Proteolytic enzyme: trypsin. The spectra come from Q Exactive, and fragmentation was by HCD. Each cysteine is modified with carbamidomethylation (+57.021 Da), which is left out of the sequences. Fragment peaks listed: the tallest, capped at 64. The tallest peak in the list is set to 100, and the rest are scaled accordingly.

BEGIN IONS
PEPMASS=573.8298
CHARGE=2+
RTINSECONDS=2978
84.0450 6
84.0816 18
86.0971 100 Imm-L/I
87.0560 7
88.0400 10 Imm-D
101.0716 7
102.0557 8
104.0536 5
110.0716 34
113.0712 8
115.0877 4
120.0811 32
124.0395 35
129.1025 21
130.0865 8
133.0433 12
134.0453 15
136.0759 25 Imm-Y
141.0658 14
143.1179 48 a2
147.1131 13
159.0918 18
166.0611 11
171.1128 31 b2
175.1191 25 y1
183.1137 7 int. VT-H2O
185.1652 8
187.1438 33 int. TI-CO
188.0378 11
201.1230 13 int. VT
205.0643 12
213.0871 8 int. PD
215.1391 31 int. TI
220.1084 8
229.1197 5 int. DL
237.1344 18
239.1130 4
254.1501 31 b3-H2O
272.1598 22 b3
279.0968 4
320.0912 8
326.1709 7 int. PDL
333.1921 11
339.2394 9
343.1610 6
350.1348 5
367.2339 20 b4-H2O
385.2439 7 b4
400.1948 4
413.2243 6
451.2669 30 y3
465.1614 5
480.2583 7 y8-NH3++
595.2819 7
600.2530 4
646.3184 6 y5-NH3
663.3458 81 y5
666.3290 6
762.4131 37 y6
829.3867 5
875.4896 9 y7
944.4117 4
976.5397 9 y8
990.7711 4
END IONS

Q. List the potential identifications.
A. AVTIVPDLYR
Posterior probability: 0.99
Competing matches: nothing close

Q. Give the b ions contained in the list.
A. b2, b3 and b4.